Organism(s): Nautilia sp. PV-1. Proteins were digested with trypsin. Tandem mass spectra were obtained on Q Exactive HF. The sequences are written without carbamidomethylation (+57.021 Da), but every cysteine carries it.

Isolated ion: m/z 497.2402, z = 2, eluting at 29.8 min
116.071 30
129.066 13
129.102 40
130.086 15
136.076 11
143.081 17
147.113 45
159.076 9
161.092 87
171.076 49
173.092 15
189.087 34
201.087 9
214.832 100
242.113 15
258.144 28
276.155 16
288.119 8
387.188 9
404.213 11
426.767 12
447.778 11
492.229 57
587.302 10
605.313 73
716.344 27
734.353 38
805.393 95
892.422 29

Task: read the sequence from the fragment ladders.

Precursor m/z 497.2402 at 2+ works out to 992.466 Da neutral mass.

Reading from the C-terminal end, the y series starts at water plus a proton (19.018):
y1 147.113: +128.095 = K
y2 276.155: +129.042 = E
y4 492.229: +216.074 = possibly D + T, or E + S
y5 605.313: +113.084 = L/I
y6 734.353: +129.040 = E
y7 805.393: +71.040 = A
y8 892.422: +87.029 = S
From the end of the y ladder to the whole peptide (MH+): 101.05 = T

Combined: TSAEL<216.074>EK. These steps give only the mass of each gap. Any L could be I.

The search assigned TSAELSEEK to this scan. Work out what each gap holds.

216.074 = SE (calculated 216.075)
Total: 992.466 Da calculated, 992.466 Da from the precursor.

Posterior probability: 0.99
Peak annotations: 129.10 is y1-H2O, 130.09 is y1-NH3, 147.11 is y1, 159.08 is internal SA, 161.09 is a2, 171.08 is b2-H2O, 173.09 is internal AE-CO, 189.09 is b2, 201.09 is internal AE, 242.11 is b3-H2O, 258.14 is y2-H2O, 276.16 is y2, 288.12 is internal SAE, 387.19 is y3-H2O, 492.23 is y4, 587.30 is y5-H2O, 605.31 is y5, 716.34 is y6-H2O, 734.35 is y6, 805.39 is y7, 892.42 is y8